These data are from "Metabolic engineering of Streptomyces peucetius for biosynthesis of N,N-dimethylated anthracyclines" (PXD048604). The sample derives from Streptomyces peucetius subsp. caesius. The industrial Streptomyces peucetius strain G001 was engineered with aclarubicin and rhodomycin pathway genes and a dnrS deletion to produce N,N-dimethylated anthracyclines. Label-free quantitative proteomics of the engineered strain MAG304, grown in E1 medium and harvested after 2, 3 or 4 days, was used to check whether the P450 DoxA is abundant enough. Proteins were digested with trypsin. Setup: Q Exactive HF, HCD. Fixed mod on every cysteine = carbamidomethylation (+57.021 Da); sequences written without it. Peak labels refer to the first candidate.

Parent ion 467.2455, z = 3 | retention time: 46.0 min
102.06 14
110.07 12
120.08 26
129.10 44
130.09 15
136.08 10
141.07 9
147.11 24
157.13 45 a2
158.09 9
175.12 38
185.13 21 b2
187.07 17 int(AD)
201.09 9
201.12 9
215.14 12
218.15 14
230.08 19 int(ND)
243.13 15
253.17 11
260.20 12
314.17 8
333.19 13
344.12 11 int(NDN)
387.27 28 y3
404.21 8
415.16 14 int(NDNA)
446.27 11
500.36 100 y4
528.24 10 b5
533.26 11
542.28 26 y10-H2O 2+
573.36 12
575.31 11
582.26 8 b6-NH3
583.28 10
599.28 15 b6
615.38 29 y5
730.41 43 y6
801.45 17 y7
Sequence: AINDNAADDIRVL
Chance of being right: 0.99
Mass error: +3.1 ppm
Share of listed intensity explained: 52%
Bonds covered: 7 of 12
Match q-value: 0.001
From protein: Malate dehydrogenase (mdh, A0ABY6IAB7)
Protein positions: 116-128
Organism: Streptomyces peucetius
Cleavage: one end was not made by the enzyme